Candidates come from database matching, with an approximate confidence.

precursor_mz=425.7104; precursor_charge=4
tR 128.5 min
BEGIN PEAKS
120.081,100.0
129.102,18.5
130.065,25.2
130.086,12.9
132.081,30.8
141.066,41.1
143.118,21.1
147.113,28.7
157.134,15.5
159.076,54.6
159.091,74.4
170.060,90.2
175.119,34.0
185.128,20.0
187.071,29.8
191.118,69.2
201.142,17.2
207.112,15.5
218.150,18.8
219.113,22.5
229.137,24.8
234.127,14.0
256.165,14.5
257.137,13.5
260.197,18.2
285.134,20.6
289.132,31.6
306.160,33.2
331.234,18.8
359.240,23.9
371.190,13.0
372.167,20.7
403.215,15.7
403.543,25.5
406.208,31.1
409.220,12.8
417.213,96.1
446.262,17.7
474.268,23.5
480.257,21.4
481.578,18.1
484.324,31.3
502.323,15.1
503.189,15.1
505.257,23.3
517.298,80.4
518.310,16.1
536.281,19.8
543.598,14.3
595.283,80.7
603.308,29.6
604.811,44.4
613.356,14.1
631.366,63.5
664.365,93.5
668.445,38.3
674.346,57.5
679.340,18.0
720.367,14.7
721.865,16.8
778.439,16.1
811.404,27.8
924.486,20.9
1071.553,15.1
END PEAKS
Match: ADASFHFIHAEDIAR, probability 99%
Molecular formula: C76H110N22O23 | Calculated mass: 1698.8114 Da | Mass error: +0.6 ppm | Intensity explained: 31% | Cleavages seen: 12 of 14 | Neutral mass: 1698.812 Da
Fragment ions:
m/z 120.081: imm. F
m/z 674.346: y6
m/z 159.076: a2
m/z 604.811: y10^2
m/z 175.119: y1
m/z 406.208: y7^2
m/z 187.071: b2
m/z 603.308: y5
m/z 811.404: y7
m/z 403.543: y10^3
m/z 359.240: y3
m/z 474.268: y4
m/z 505.257: y13^3
m/z 924.486: y8
m/z 372.167: SFH internal
m/z 536.281: y9^2
m/z 481.578: y12^3
m/z 721.865: y12^2
m/z 1071.553: y9
m/z 543.598: y14^3

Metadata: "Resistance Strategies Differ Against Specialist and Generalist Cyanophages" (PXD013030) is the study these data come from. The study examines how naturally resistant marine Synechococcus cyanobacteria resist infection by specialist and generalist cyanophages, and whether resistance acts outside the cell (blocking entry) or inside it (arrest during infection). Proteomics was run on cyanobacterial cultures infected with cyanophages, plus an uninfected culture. Sample details: organism: Synechococcus; treatment: cyanophage infection. The enzyme used for digestion was trypsin. Fragmentation: HCD; instrument: Q Exactive.